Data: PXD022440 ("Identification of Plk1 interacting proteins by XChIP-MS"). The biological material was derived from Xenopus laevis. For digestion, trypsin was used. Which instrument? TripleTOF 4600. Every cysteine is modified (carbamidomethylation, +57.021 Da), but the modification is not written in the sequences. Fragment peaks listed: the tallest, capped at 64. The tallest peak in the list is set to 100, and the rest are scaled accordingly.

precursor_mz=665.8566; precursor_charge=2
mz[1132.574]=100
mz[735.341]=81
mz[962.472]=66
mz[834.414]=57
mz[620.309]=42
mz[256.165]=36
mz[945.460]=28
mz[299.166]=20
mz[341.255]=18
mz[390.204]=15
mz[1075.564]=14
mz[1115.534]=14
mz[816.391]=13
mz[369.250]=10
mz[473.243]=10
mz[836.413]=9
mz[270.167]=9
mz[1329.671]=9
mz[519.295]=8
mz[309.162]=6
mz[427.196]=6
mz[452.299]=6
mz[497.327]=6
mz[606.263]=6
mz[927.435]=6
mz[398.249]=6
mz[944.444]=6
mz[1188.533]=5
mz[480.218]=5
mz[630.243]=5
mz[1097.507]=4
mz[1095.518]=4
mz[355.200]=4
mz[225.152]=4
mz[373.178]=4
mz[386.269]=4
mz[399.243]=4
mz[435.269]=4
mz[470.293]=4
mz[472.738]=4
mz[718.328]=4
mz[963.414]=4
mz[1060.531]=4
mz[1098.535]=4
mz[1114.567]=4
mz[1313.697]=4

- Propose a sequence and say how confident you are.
  VVGIQVDTEGTGR [secure]

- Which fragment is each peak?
  y11+ (1132.574), y7+ (735.341), y9+ (962.472), y8+ (834.414), y6+ (620.309), b3+ (256.165), y4+ (390.204), y10+ (1075.564), y11-NH3+ (1115.534), y8-H2O+ (816.391), b4+ (369.250), y9-H2O+ (944.444), y4-NH3+ (373.178), y9-H2O++ (472.738), y11-H2O+ (1114.567)

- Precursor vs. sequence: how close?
  Calculated m/z: 665.8517; error: +7.4 ppm.

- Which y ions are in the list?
  y4, y6, y7, y8, y9, y10 and y11.